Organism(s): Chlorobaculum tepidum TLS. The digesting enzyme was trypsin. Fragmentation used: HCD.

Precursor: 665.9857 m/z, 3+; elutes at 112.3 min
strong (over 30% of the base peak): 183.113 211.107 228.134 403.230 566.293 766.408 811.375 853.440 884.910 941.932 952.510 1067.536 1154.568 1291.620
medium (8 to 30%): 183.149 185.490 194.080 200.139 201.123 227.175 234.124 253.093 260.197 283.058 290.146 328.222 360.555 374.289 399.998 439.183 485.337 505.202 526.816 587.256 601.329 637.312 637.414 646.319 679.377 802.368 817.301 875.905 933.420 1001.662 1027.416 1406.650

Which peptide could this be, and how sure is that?
LNFSQDHSDVSSLYLDR [0.99]

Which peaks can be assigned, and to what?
{"290.146": "y2 +DR", "403.230": "y3 +L", "566.293": "y4 +Y", "679.377": "y5 +L", "766.408": "y6 +S", "853.440": "y7 +S", "952.510": "y8 +V", "1067.536": "y9 +D", "1154.568": "y10 +S", "1291.620": "y11 +H", "646.319": "y11++", "1406.650": "y12 +D", "811.375": "y14++ +SQ", "884.910": "y15++ +F", "941.932": "y16++ +N", "228.134": "b2 +LN", "637.312": "y11-H2O++", "802.368": "y14-H2O++", "875.905": "y15-H2O++", "933.420": "y16-NH3++", "211.107": "b2-NH3", "1027.416": "b9-NH3", "200.139": "a2", "183.113": "internal-SL-H2O", "201.123": "internal-SL", "253.093": "internal-DH"}